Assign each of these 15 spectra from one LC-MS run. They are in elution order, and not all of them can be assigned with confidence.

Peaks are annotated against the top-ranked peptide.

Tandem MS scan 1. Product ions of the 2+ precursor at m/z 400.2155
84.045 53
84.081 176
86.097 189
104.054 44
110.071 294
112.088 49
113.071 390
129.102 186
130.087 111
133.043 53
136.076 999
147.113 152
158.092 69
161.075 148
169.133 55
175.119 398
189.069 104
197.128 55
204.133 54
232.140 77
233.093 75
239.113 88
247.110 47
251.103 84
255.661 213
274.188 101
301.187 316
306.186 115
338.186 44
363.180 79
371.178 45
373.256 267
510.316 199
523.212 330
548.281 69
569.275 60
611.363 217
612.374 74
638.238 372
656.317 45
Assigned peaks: {"175.12": "y1 +R", "274.19": "y2 +V", "373.26": "y3 +V", "510.32": "y4 +H", "255.66": "y4^2", "611.36": "y5 +T", "306.19": "y5^2", "189.07": "b2 +GM", "158.09": "y1-NH3", "161.08": "a2", "338.19": "internal THV", "104.05": "immonium M", "110.07": "immonium H", "112.09": "immonium R-NH3"}
Putative peptide: GMTHVVR, 0.99
Backbone bonds with an ion: 5 of 6; Protein's organism: Bombyx mori

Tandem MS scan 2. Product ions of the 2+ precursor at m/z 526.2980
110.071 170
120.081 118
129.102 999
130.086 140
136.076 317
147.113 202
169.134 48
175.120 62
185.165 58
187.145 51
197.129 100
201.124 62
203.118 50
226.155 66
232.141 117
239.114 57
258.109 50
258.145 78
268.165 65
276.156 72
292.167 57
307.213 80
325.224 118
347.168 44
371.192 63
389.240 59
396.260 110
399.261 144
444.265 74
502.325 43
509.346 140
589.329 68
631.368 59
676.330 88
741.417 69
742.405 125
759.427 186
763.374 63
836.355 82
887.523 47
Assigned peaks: {"147.11": "y1 +K", "276.16": "y2 +E", "389.24": "y3 +L", "502.33": "y4 +L", "631.37": "y5 +E", "759.43": "y6 +Q", "887.52": "y7 +K", "444.27": "y7^2", "292.17": "b2 +YK", "129.10": "y1-H2O", "130.09": "y1-NH3", "258.15": "y2-H2O", "741.42": "y6-H2O", "742.41": "y6-NH3", "371.19": "internal QEL", "136.08": "immonium Y"}
Putative peptide: YKQELLEK at M+1, 0.99
Backbone bonds with an ion: 7 of 7; Protein's organism: Bombyx mori

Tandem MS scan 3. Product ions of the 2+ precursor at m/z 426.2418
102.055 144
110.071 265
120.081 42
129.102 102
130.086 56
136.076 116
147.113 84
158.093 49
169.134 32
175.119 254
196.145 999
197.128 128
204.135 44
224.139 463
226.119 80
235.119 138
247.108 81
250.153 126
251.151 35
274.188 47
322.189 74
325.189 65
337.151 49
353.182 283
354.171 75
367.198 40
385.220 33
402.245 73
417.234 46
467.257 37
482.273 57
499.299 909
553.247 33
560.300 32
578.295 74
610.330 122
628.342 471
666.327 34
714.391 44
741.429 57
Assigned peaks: no assignments
Putative peptide: none found

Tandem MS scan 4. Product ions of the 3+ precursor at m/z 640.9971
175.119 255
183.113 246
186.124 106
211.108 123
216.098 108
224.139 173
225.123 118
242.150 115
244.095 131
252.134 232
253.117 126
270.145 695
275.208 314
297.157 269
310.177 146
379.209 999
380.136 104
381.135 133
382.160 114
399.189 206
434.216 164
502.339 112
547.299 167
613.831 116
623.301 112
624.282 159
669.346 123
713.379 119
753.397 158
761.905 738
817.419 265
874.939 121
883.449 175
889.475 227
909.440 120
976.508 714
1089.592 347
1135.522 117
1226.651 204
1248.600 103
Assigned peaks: {"275.21": "y2 +KK", "502.34": "y4 +NI", "889.48": "y8", "976.51": "y9 +S", "1089.59": "y10 +L", "1226.65": "y11 +H", "613.83": "y11^2", "713.38": "y13^2 +AQ", "761.91": "y14^2 +P", "883.45": "y16^2 +NE", "270.15": "b2 +(ac)-IN", "399.19": "b3 +E", "669.35": "y12-NH3^2", "753.40": "y14-NH3^2", "817.42": "y15-H2O^2", "874.94": "y16-NH3^2", "252.13": "b2-H2O", "253.12": "b2-NH3", "382.16": "b3-NH3", "242.15": "a2", "216.10": "internal TN", "244.10": "internal NE", "297.16": "internal PAQ", "379.21": "internal QHL", "434.22": "internal PAQH", "547.30": "internal PAQHL"}
Putative peptide: (ac)-INEPAQHLSGTNDNIKK, 0.70

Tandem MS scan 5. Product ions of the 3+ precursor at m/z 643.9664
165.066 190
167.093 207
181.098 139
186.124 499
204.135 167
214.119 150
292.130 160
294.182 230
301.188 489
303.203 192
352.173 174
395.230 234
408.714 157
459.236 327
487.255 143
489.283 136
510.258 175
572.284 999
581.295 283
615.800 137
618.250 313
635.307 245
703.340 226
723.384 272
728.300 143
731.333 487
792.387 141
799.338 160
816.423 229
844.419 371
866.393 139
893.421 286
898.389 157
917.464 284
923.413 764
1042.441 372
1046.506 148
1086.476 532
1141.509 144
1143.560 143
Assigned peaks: {"294.18": "y2 +FK", "395.23": "y3 +T", "510.26": "y4 +D", "581.30": "y5 +A", "866.39": "y8 +D(-h2o)ST", "923.41": "y9 +G", "1086.48": "y10 +Y", "792.39": "y14^2", "893.42": "y16^2 +SD", "618.25": "b6", "731.33": "b7 +I", "844.42": "b8 +I", "703.34": "a7", "816.42": "a8"}
Putative peptide: GSSDDRIIYGD(-h2o)STADTFK, 0.35 / GSSDDRIIYGDST(-h2o)ADTFK, 0.25 / GSSDDRIIYGDS(-h2o)TADTFK, 0.25
The site of the modification is ambiguous.

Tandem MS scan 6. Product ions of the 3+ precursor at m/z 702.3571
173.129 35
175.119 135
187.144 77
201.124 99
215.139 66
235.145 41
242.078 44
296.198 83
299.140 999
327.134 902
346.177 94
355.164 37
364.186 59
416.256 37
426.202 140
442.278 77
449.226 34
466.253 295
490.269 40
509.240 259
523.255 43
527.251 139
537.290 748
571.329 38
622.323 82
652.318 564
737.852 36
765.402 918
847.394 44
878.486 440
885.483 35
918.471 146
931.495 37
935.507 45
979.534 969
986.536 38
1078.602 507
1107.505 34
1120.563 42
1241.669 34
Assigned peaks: {"175.12": "y1 +R", "442.28": "y4 +PIG", "571.33": "y5 +E", "885.48": "y8 +SNL", "986.54": "y9 +T", "847.39": "b8"}
Putative peptide: KAAC(cam)DTSLAQATSNLEPIGR at M+2, 0.65

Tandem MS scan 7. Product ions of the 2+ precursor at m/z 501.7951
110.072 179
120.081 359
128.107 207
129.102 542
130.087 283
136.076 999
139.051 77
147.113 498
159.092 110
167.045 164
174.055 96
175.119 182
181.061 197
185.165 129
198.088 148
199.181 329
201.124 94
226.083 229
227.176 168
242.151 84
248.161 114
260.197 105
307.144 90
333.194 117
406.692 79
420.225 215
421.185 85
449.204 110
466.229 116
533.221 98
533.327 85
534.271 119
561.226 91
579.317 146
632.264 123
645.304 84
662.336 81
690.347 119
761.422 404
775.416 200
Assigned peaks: {"147.11": "y1 +K", "307.14": "y2 +C(cam)", "421.19": "y3 +N", "534.27": "y4 +L", "662.34": "y5 +Q", "775.42": "y6 +L", "227.18": "b2 +IL", "129.10": "y1-H2O", "130.09": "y1-NH3", "645.30": "y5-NH3", "199.18": "a2"}
Putative peptide: ILLQLNC(cam)K at M+1, 0.99
Backbone bonds with an ion: 6 of 7

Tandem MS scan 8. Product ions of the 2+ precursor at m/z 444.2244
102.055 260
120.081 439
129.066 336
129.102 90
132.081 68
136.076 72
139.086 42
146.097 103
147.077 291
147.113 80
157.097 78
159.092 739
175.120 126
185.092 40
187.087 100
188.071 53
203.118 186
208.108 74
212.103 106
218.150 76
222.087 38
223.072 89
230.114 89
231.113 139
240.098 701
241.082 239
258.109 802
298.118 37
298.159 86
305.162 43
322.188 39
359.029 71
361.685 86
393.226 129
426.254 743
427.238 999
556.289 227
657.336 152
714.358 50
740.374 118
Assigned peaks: {"175.12": "y1 +R", "322.19": "y2 +F", "393.23": "y3 +A", "556.29": "y4 +Y", "657.34": "y5 +T", "714.36": "y6 +G", "231.11": "b2 +(+26)-FG", "305.16": "y2-NH3", "146.10": "a1", "203.12": "a2", "120.08": "immonium F", "136.08": "immonium Y"}
Putative peptide: (+26)-FGTYAFR, 0.70

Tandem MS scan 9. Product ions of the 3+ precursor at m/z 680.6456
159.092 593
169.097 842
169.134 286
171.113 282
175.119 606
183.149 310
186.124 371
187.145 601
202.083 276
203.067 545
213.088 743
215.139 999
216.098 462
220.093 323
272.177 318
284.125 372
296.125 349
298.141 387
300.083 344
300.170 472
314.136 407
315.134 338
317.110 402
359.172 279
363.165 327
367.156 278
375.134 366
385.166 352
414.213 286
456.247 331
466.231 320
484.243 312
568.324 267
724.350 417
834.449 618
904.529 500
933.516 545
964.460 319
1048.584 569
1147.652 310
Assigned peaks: {"220.09": "y2 +NS", "169.10": "b2 +AP", "284.13": "b3 +D", "484.24": "b5 +TV", "724.35": "b12^2", "202.08": "y2-H2O", "203.07": "y2-NH3", "317.11": "y3-NH3", "466.23": "b5-H2O", "456.25": "a5", "296.13": "internal PDT-H2O", "314.14": "internal PDT", "375.13": "internal MEN"}
Putative peptide: APDTVYQK(cam)LMENMQNNS, 0.30 / APDTVYQKLM(cam)ENMQNNS, 0.05
The site of the modification is ambiguous.

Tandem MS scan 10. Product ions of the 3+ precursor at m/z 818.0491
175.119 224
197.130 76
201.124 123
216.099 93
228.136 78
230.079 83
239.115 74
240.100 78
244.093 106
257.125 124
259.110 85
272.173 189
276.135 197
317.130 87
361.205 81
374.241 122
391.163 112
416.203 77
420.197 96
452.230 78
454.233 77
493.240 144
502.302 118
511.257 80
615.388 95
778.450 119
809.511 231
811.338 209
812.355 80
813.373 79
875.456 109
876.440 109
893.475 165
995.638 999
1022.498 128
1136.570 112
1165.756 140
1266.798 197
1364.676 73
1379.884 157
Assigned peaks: {"374.24": "y3 +NLK", "502.30": "y4 +Q", "615.39": "y5 +L", "778.45": "y6 +Y", "893.48": "y7 +D", "1136.57": "y9 +NE", "1364.68": "y11 +DL", "276.14": "b2 +FQ", "391.16": "b3 +D", "259.11": "b2-NH3"}
Putative peptide: FQDPGHQFEDLNEDYLQNLK at M+2, 0.95
Backbone bonds with an ion: 9 of 19; Protein's organism: Bombyx mori

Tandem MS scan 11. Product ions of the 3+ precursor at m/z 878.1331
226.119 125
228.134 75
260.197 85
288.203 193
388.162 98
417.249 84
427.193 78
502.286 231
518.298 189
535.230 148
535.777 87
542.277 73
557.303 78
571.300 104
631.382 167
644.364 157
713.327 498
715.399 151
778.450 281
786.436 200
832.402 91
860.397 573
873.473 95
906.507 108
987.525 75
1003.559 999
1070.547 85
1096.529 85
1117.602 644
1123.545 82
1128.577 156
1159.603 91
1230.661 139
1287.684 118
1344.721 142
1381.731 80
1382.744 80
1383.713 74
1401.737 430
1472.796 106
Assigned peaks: {"288.20": "y2 +LR", "417.25": "y3 +E", "518.30": "y4 +T", "631.38": "y5 +L", "778.45": "y6 +F", "906.51": "y7 +Q", "1003.56": "y8 +P", "502.29": "y8^2", "1117.60": "y9 +N", "1287.68": "y11 +GI", "1344.72": "y12 +G", "1401.74": "y13 +G", "1472.80": "y14 +A", "644.36": "b6", "715.40": "b7 +A", "786.44": "b8 +A", "873.47": "b9 +S", "987.53": "b11 +GG", "1159.60": "b13 +TA", "1070.55": "b12-H2O", "535.78": "b12-H2O^2", "571.30": "b13-H2O^2", "1383.71": "b17-H2O", "226.12": "internal PQ", "228.13": "internal IN"}
Putative peptide: KSDSLLAASGGTAAGGGINPQFLTELR at M+1, 0.99
Backbone bonds with an ion: 17 of 26; Protein's organism: Bombyx mori

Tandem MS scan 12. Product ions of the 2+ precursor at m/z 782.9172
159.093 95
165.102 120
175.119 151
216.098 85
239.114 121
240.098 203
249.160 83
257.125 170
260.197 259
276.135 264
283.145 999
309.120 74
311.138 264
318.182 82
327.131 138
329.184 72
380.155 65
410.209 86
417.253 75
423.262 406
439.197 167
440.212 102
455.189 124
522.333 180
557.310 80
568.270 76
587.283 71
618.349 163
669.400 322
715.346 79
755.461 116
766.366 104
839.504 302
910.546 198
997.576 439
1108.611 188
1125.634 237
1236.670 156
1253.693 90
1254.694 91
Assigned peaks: {"260.20": "y2 +LK", "423.26": "y3 +Y", "522.33": "y4 +V", "669.40": "y5 +F", "839.50": "y7 +GI", "910.55": "y8 +A", "997.58": "y9 +S", "1125.63": "y10 +Q", "1253.69": "y11 +Q", "311.14": "b2 +YF", "439.20": "b3 +Q", "1108.61": "y10-NH3", "1236.67": "y11-NH3", "618.35": "y11-H2O^2", "283.15": "a2", "216.10": "internal QS", "257.13": "internal QQ", "276.14": "internal FQ", "318.18": "internal GIF", "329.18": "internal SAGI", "410.21": "internal FVY", "417.25": "internal GIFV", "1254.69": "y11+i"}
Putative peptide: YFQQSAGIFVYLK at M+1, 0.99
Backbone bonds with an ion: 9 of 12; Protein's organism: Bombyx mori

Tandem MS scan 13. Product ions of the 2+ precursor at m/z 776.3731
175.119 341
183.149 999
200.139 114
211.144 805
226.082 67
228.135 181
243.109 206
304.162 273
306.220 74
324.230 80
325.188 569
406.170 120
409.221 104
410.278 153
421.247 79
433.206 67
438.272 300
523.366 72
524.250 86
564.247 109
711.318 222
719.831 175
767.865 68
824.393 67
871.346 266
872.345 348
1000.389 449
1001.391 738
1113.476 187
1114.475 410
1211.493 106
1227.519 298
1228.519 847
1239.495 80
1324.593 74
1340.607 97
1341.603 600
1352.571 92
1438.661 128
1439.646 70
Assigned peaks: {"175.12": "y1 +R", "304.16": "y2 +E", "433.21": "y3 +E", "564.25": "y4 +M", "711.32": "y5 +F", "871.35": "y6 +C(cam)", "1000.39": "y7 +E", "1113.48": "y8 +I", "1227.52": "y9 +N", "1340.61": "y10 +L", "211.14": "b2 +LP", "324.23": "b3 +L", "438.27": "b4 +N", "306.22": "b3-H2O", "421.25": "b4-NH3", "183.15": "a2", "410.28": "a4", "200.14": "internal LN-CO", "228.14": "internal LN", "325.19": "internal PLN", "872.35": "y6+i", "1001.39": "y7+i", "1114.48": "y8+i", "1228.52": "y9+i", "1341.60": "y10+i"}
Putative peptide: LPLNIEC(cam)FMEER at M+1, 0.99
Backbone bonds with an ion: 10 of 11; Protein's organism: Bombyx mori

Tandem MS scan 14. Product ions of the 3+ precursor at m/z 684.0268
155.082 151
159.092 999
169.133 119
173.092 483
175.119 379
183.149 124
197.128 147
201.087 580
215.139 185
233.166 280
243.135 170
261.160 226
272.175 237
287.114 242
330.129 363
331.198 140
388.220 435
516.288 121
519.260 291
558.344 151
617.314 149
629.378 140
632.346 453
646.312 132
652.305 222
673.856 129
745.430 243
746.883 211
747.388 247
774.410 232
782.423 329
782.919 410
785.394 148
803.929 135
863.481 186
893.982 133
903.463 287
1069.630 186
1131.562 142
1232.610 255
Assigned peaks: {"175.12": "y1 +R", "646.31": "y6", "774.41": "y7 +K", "903.46": "y8 +E", "1131.56": "y10 +DI", "1232.61": "y11 +T", "746.88": "y13^2 +FL", "201.09": "b2 +AE", "330.13": "b3 +E", "173.09": "a2", "747.39": "y13^2+i"}
Putative peptide: AEEILFLTDIEKEAEAAR at M+2, 0.99
Backbone bonds with an ion: 9 of 17; Protein's organism: Bombyx mori

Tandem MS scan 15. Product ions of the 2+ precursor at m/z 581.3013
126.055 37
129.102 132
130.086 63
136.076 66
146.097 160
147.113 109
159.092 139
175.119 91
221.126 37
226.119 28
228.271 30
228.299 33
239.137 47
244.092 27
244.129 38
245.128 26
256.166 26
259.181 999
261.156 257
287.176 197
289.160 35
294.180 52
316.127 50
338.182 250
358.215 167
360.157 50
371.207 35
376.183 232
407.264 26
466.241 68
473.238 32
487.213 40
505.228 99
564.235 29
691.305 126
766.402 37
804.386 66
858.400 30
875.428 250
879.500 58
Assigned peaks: {"147.11": "y1 +K", "376.18": "y3 +N(deam)N", "505.23": "y4 +E", "691.31": "y5 +W", "804.39": "y6 +L", "261.16": "b2 +FI", "358.22": "b3 +P", "129.10": "y1-H2O", "130.09": "y1-NH3", "244.13": "y2-NH3", "487.21": "y4-H2O", "159.09": "immonium W"}
Putative peptide: FIPLWEN(deam)NK, 0.65 / FIPLWENN(deam)K, 0.30
The site of the modification is ambiguous.
Protein's organism: Bombyx mori

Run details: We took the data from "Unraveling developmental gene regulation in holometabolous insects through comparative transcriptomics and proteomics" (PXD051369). Source organism: Bombyx mori. The sample: material: whole animal; time: egg, freshly laid (white); stage: egg. Digestion was done with trypsin. Instrument and fragmentation method: Orbitrap Exploris 480, HCD.